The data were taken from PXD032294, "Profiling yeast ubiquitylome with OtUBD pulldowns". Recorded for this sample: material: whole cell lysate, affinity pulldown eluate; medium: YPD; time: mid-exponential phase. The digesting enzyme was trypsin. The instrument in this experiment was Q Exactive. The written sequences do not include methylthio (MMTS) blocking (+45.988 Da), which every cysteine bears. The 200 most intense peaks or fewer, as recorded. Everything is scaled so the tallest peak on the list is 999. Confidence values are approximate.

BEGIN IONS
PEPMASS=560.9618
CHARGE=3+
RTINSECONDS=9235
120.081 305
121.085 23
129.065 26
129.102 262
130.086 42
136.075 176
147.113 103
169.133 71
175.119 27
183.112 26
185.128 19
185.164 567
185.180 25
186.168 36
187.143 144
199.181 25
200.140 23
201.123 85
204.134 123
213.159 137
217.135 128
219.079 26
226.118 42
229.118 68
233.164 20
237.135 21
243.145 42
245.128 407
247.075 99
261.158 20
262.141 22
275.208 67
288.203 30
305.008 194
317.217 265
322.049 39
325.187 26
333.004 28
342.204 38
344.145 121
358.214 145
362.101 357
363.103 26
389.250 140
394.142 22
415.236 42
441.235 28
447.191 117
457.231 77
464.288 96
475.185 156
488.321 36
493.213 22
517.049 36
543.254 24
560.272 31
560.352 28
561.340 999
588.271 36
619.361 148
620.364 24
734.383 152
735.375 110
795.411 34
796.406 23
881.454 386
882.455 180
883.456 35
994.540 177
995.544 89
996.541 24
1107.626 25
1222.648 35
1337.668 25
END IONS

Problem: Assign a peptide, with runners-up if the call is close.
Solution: VIMDDLLFDMVNKK (secure, 99%)

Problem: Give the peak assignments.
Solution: 120.081: Imm-F, 121.085: Imm-F isotope, 129.102: y1-H2O, 130.086: y1-NH3, 147.113: y1, 185.164: a2, 186.168: a2 isotope, 213.159: b2, 275.208: y2, 342.204: int(DLL), 344.145: int(DDL), 362.101: int(MDD), 363.103: int(MDD) isotope, 389.250: y3, 394.142: int(FDM), 441.235: y7 2+, 457.231: int(DDLL), 475.185: int(IMDD), 488.321: y4, 493.213: int(FDMV), 619.361: y5, 620.364: y5 isotope, 734.383: y6, 881.454: y7, 882.455: y7 isotope, 883.456: y7 2nd isotope, 994.540: y8, 995.544: y8 isotope, 996.541: y8 2nd isotope, 1107.626: y9, 1222.648: y10, 1337.668: y11